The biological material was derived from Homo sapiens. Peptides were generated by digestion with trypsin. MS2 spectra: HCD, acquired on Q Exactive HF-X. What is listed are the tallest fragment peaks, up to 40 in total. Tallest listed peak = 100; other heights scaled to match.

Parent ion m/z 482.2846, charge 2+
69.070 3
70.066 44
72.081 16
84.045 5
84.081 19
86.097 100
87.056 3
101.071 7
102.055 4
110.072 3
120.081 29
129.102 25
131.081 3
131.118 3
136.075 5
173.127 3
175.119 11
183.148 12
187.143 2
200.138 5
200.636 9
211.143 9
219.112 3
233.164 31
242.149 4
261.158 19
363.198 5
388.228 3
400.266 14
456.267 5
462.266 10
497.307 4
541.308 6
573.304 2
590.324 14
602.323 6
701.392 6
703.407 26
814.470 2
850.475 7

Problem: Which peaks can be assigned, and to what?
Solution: [(175.119, "y1"), (363.198, "y3"), (462.266, "y4"), (590.324, "y5"), (703.407, "y6"), (850.475, "y7"), (261.158, "b2"), (233.164, "a2"), (242.149, "int. LQ"), (72.081, "immonium V"), (84.045, "immonium Q-17"), (86.097, "immonium L/I"), (101.071, "immonium Q"), (120.081, "immonium F")]

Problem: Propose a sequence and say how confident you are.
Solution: IFLQVTSR
P(correct): 0.99

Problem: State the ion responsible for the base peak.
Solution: m/z 86.097 is labelled immonium L/I, which refers to the immonium ion of leucine or isoleucine.

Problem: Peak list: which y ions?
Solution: y1, y3, y4, y5, y6 and y7.

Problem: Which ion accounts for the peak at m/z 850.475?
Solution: Ion: y7. m/z: 850.475. Corresponds to the last 7 residues (FLQVTSR), charge 1+.